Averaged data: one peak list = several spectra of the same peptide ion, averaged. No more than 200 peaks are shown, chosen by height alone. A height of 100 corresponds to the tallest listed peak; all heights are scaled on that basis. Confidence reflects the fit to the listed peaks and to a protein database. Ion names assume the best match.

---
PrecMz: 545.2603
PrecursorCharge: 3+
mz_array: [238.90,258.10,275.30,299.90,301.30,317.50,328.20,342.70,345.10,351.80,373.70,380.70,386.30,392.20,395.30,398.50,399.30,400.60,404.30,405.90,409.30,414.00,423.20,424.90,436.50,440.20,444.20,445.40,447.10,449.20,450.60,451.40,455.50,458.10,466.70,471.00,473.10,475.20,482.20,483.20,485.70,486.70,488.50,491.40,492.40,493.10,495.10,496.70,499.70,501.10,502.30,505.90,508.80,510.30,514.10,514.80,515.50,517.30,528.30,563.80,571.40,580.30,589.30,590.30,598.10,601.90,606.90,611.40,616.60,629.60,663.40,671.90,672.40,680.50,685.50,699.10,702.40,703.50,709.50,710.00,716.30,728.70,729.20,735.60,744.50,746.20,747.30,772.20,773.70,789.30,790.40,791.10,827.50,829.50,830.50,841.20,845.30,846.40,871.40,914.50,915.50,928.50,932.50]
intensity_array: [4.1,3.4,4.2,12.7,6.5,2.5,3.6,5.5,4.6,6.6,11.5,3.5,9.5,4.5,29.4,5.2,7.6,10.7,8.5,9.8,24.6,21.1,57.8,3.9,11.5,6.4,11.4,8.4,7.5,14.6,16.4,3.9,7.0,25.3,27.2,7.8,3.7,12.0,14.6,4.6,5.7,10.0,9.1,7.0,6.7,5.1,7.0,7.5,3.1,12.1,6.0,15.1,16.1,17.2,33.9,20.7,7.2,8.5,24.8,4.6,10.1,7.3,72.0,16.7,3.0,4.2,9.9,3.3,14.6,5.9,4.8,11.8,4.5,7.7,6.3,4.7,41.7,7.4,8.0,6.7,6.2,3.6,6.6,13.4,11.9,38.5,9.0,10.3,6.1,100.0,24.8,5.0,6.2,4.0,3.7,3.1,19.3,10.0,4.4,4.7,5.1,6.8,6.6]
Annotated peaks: 404.30 y3, 475.20 y4, 589.30 y5, 702.40 y6, 789.30 y7, 395.30 y7++, 709.50 y13++, 345.10 b3, 746.20 b7, 373.70 b7++, 845.30 b8, 423.20 b8++, 466.70 b9++, 744.50 b14++, 514.10 b10-H2O++, 606.90 b12-H2O++, 590.30 y5 isotope, 703.50 y6 isotope, 747.30 b7 isotope, 790.40 y7 isotope, 846.40 b8 isotope
Best candidate: SEKDDGNVSLNAEQK
Confidence: high, 99%
PTMs: none | Chemical formula: C65H108N20O29 | From protein: Chromodomain helicase hrp3 (hrp3, O14139) | Location: 1285-1299 | Residues whose order the peaks leave open: S1-E2, D4-N7, E13-Q14

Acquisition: Species of origin: Schizosaccharomyces pombe. Ion dissociation was performed by CID. Fragment m/z values are accurate only to about 0.5.